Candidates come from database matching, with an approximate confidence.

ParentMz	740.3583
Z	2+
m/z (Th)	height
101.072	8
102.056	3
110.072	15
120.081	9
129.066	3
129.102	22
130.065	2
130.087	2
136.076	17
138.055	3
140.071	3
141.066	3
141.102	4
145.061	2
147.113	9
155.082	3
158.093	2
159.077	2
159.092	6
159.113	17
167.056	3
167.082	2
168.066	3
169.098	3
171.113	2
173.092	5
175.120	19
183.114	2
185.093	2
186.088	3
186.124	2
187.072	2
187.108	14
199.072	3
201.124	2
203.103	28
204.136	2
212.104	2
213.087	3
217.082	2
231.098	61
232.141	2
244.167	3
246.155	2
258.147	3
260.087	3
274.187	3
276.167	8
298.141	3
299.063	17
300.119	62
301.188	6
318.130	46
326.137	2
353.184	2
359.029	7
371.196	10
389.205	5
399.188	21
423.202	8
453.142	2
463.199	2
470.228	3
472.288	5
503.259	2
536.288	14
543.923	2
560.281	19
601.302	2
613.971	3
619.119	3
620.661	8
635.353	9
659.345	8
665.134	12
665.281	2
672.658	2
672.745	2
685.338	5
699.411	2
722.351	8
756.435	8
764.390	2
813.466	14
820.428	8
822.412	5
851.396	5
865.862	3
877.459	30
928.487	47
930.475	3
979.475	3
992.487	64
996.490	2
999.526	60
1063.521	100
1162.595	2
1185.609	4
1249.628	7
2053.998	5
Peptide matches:
1. TESVAN[+0.9840]GGQVLM[+15.9949]TR: secure
PTMs: deamidation on N6 and oxidation on M12; Explained intensity: 68%; Bond coverage: 11 of 13; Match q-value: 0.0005
Fragment matches: 101.072 is Q immonium, 102.056 is E immonium, 158.093 is y1-NH3, 159.077 is AN[+0.9840]-CO internal, 159.113 is SV-CO internal, 169.098 is SV-H2O internal, 171.113 is VA internal, 175.120 is y1, 186.088 is GQ internal, 187.072 is AN[+0.9840] internal, 187.108 is SV internal, 199.072 is ES-H2O internal, 203.103 is a2, 213.087 is b2-H2O, 217.082 is ES internal, 231.098 is b2, 258.147 is SVA internal, 276.167 is y2, 300.119 is b3-H2O, 318.130 is b3, 399.188 is b4-H2O, 423.202 is y3, 470.228 is b5-H2O, 472.288 is y4-CH4SO, 536.288 is y4, 635.353 is y5, 699.411 is y6-CH4SO, 756.435 is y7-CH4SO, 820.428 is y7, 877.459 is y8, 928.487 is y9-CH4SO, 992.487 is y9, 999.526 is y10-CH4SO, 1063.521 is y10, 1162.595 is y11, 1249.628 is y12

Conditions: Taxonomy: Trypanosoma brucei. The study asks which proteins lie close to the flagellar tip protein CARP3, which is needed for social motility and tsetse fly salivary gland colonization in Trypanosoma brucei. Sample conditions: material: cells; time: bloodstream form. Proteins were subjected to digestion with trypsin. Instrument used: Q Exactive. These are deconvoluted peaks, so an ion of higher charge, the precursor included, can appear at its 1+ m/z.